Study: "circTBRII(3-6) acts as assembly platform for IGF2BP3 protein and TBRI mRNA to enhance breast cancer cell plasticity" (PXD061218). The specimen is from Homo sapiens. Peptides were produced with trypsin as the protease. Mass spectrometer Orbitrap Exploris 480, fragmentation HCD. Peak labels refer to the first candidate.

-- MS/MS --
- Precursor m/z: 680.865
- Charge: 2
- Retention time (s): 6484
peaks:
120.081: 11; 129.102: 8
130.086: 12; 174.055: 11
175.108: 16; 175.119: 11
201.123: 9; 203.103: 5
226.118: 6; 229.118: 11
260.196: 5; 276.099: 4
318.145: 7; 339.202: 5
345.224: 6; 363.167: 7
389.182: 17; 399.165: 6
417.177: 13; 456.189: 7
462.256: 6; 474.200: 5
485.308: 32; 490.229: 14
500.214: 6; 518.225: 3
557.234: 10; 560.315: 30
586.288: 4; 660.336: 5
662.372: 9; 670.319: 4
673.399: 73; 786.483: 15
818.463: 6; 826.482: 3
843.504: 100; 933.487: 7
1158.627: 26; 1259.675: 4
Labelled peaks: y1 (175.119), y3 (345.224), y5 (560.315), y6 (673.399), y7 (786.483), y8 (843.504), y11 (1158.627), y12 (1259.675), b2 (203.103), b5 (518.225), y8-NH3 (826.482), b5-H2O (500.214), b6-H2O (557.234), b7-H2O (670.319), a2 (175.108), a5 (490.229), int. LS (201.123), int. TN[Ammonia-loss]FA (417.177), imm(F) (120.081)
Call: TTN[Ammonia-loss]FAGILSQGLR 70%
Precursor neutral mass: 1359.715 Da